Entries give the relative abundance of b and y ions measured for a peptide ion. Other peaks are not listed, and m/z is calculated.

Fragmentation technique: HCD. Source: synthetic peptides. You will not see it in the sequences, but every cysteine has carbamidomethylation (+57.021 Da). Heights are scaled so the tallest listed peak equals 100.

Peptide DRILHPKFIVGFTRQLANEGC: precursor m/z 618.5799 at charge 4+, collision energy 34
[179.048,100.0] = y1
[236.070,46.9] = y2
[272.135,2.1] = b2
[318.185,4.8] = b5++
[365.113,3.4] = y3
[366.711,1.3] = b6++
[374.226,0.7] = b9+++
[385.219,1.2] = b3
[407.249,0.5] = b10+++
[430.759,26.6] = b7++
[475.278,0.4] = b12+++
[479.155,1.4] = y4
[498.303,5.6] = b4
[504.293,16.6] = b8++
[550.193,0.7] = y5
[560.835,17.4] = b9++
[560.995,2.6] = b14+++
[603.681,7.5] = b15+++
[610.369,12.3] = b10++
[635.362,36.5] = b5
[638.880,2.8] = b11++
[641.376,9.6] = b16+++
[665.055,10.2] = b17+++
[703.069,10.8] = b18+++
[712.414,1.2] = b12++
[732.415,0.4] = b6
[746.083,2.8] = b19+++
[762.938,0.4] = b13++
[765.090,2.6] = b20+++
[840.988,0.9] = b14++
[860.510,1.4] = b7
[870.448,0.5] = y15++
[905.018,1.6] = b15++
[961.560,1.4] = b16++
[997.078,3.1] = b17++
[1007.578,0.4] = b8
[1054.100,2.4] = b18++

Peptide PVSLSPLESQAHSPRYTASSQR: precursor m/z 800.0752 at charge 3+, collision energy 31
[175.119,5.8] = y1
[197.128,19.3] = b2
[284.160,22.4] = b3
[397.245,4.5] = b4
[484.277,9.9] = b5
[576.791,4.2] = y10++
[744.869,3.1] = y13++
[788.385,12.4] = y14++
[852.906,5.5] = y15++
[909.448,6.3] = y16++
[957.974,100.0] = y17++
[1001.490,54.6] = y18++
[1058.032,13.9] = y19++
[1101.549,57.7] = y20++
[1151.083,6.2] = y21++

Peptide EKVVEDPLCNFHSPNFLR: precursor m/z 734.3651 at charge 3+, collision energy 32
[175.119,12.3] = y1
[258.145,18.9] = b2
[288.203,3.9] = y2
[357.213,51.3] = b3
[435.271,1.5] = y3
[435.733,4.3] = y7++
[456.282,6.5] = b4
[509.267,0.9] = y8++
[549.314,1.1] = y4
[566.288,3.3] = y9++
[585.324,3.3] = b5
[646.367,36.1] = y5
[700.351,5.2] = b6
[702.846,6.1] = y11++
[733.399,45.1] = y6
[751.372,100.0] = y12++
[808.886,25.5] = y13++
[870.458,33.6] = y7
[873.407,23.2] = y14++
[910.488,1.5] = b8
[922.941,35.4] = y15++
[972.475,23.6] = y16++
[1017.526,9.8] = y8
[1131.569,13.0] = y9
[1291.600,7.7] = y10
[1404.684,1.4] = y11
[1501.737,3.3] = y12

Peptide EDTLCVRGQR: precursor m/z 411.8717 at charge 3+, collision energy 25
[175.119,1.3] = y1
[245.077,1.4] = b2
[258.654,4.9] = y4++
[303.178,0.1] = y2
[308.188,15.7] = y5++
[346.124,0.2] = b3
[360.199,1.4] = y3
[388.203,100.0] = y6++
[444.745,41.3] = y7++
[495.269,36.4] = y8++
[552.783,9.6] = y9++

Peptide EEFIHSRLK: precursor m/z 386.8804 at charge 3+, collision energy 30
[147.113,5.2] = y1
[252.169,10.5] = y4++
[259.092,0.8] = b2
[260.197,1.8] = y2
[320.698,100.0] = y5++
[377.240,27.3] = y6++
[416.298,3.1] = y3
[450.774,29.8] = y7++
[503.330,45.7] = y4
[515.296,6.1] = y8++
[640.389,41.2] = y5
[753.473,4.1] = y6

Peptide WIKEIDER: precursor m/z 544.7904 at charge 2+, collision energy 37
[175.119,22.5] = y1
[300.171,4.2] = b2
[304.162,100.0] = y2
[395.209,9.5] = y6++
[419.188,6.3] = y3
[451.751,1.6] = y7++
[532.273,19.4] = y4
[557.308,3.6] = b4
[661.315,46.0] = y5
[670.392,0.4] = b5
[785.419,1.3] = b6
[789.410,82.5] = y6
[902.494,20.2] = y7

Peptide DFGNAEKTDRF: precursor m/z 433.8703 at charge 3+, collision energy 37
[166.086,12.8] = y1
[263.103,4.5] = b2
[322.187,36.7] = y2
[333.682,8.3] = y5++
[398.203,3.4] = y6++
[433.722,15.8] = y7++
[437.214,28.7] = y3
[490.743,6.7] = y8++
[519.254,21.9] = y9++
[538.262,100.0] = y4
[592.788,1.4] = y10++
[666.357,70.1] = y5
[795.400,34.1] = y6
[866.437,27.3] = y7
[1037.501,1.8] = y9

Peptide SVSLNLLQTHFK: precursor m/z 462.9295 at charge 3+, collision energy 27
[147.113,6.1] = y1
[187.108,39.0] = b2
[274.140,5.6] = b3
[294.181,13.9] = y2
[330.677,0.7] = y5++
[387.219,2.6] = y6++
[387.224,2.6] = b4
[431.240,9.0] = y3
[443.761,4.7] = y7++
[500.782,29.7] = y8++
[532.288,21.7] = y4
[557.324,10.6] = y9++
[600.840,100.0] = y10++
[614.351,3.8] = b6
[650.375,3.4] = y11++
[660.346,35.7] = y5
[773.430,42.5] = y6
[886.515,15.0] = y7
[1000.557,24.6] = y8

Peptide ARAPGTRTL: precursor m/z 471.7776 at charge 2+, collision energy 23
[132.102,5.9] = y1
[228.146,49.0] = b2
[233.150,17.5] = y2
[299.183,24.4] = b3
[322.690,11.4] = y6++
[355.706,60.9] = b7++
[358.208,14.2] = y7++
[406.230,33.6] = b8++
[554.305,8.8] = b6
[644.373,80.3] = y6
[715.410,100.0] = y7

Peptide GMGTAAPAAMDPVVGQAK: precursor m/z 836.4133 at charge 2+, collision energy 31
[147.113,7.2] = y1
[189.069,4.2] = b2
[218.150,6.4] = y2
[403.230,15.3] = y4
[418.175,7.3] = b5
[489.213,6.3] = b6
[502.298,14.9] = y5
[592.311,17.9] = y12++
[698.420,63.8] = y7
[728.340,4.0] = b9
[813.446,9.9] = y8
[944.487,13.1] = y9
[1015.524,17.0] = y10
[1086.561,8.0] = y11
[1183.614,100.0] = y12
[1254.651,11.6] = y13
[1325.688,4.5] = y14

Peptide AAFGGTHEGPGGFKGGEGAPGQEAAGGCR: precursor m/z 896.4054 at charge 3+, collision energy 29
[143.081,3.9] = b2
[175.119,2.4] = y1
[290.150,2.5] = b3
[347.171,1.9] = b4
[449.193,9.9] = y4
[501.725,52.1] = y10++
[505.241,2.0] = b6
[520.230,8.8] = y5
[520.233,8.8] = b12++
[537.243,3.5] = y11++
[591.267,13.3] = y6
[642.299,10.2] = b7
[686.326,5.8] = b15++
[714.836,2.6] = b16++
[720.309,11.6] = y7
[751.344,12.5] = y16++
[771.342,19.4] = b8
[779.358,13.5] = b17++
[807.868,4.8] = b18++
[824.878,3.4] = y17++
[828.363,9.9] = b9
[843.387,49.0] = b19++
[848.368,4.2] = y8
[853.389,3.6] = y18++
[905.389,10.4] = y9
[930.426,10.5] = y20++
[958.937,28.8] = y21++
[982.438,3.4] = b11
[984.453,5.6] = b22++
[1002.442,100.0] = y10
[1023.458,13.0] = y22++
[1039.459,4.1] = b12
[1073.479,4.7] = y11
[1091.988,9.2] = y23++
[1120.012,2.3] = b25++
[1130.501,16.1] = y12
[1142.512,4.4] = y24++
[1171.022,4.9] = y25++
[1186.528,17.1] = b13
[1199.533,11.4] = y26++
[1259.543,4.7] = y13
[1273.067,3.1] = y27++
[1314.623,3.0] = b14
[1316.565,3.3] = y14
[1373.586,16.8] = y15
[1685.767,5.3] = b19

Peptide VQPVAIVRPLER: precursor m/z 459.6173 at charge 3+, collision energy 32
[175.119,13.2] = y1
[228.134,8.6] = b2
[304.162,0.4] = y2
[385.238,0.6] = y6++
[424.255,0.5] = b4
[441.780,2.0] = y7++
[477.298,12.1] = y8++
[514.298,3.1] = y4
[526.832,6.4] = y9++
[575.359,100.0] = y10++
[639.388,1.3] = y11++
[953.589,0.6] = y8

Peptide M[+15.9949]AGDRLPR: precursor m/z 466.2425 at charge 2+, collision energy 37
[175.119,48.9] = y1
[271.182,100.0] = y4++
[272.172,31.1] = y2
[328.696,27.0] = y5++
[357.206,4.8] = y6++
[385.256,21.2] = y3
[392.725,48.0] = y7++
[656.384,14.8] = y5